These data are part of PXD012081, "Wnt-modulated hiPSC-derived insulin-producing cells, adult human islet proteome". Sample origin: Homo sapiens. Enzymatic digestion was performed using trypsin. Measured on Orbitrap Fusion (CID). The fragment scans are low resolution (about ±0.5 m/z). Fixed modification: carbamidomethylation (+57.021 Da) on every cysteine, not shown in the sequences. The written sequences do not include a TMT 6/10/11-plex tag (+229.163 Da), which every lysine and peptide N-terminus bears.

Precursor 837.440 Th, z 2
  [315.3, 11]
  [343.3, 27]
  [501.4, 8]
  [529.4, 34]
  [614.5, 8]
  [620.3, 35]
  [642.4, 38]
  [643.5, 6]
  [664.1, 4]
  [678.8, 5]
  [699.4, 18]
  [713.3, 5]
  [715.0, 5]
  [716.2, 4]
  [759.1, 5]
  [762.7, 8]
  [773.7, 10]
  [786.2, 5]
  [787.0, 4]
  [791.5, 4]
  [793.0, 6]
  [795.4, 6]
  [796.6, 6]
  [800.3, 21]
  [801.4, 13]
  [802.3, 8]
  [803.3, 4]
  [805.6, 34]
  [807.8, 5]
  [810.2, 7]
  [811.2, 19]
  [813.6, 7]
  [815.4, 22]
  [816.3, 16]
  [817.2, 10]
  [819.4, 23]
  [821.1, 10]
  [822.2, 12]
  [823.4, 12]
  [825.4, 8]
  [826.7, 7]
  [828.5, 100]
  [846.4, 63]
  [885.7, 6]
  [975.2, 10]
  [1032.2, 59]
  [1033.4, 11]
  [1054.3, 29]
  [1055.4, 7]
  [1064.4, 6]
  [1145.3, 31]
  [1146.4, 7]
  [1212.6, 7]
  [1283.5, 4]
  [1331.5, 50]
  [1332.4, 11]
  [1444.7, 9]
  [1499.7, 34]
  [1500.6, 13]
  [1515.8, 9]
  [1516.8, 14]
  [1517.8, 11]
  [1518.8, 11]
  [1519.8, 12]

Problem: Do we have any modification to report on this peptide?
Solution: No, nothing to report.

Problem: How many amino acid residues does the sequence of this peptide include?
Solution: Residues: 13.

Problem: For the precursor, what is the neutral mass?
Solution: The expression (m/z − 1.00728) × 2 evaluates to 1672.865 Da.

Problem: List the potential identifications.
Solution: LWLGEPEGTATDR, almost certain, 99%

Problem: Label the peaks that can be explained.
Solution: 846.4 y8, 1331.5 y12, 642.4 b3, 620.3 y6, 1499.7 b12, 529.4 b2, 343.3 b1, 699.4 b4, 1500.6 b12 isotope, 1332.4 y12 isotope, 315.3 a1, 501.4 a2, 614.5 a3, 1212.6 b9, 643.5 b3 isotope

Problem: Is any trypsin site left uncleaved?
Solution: None.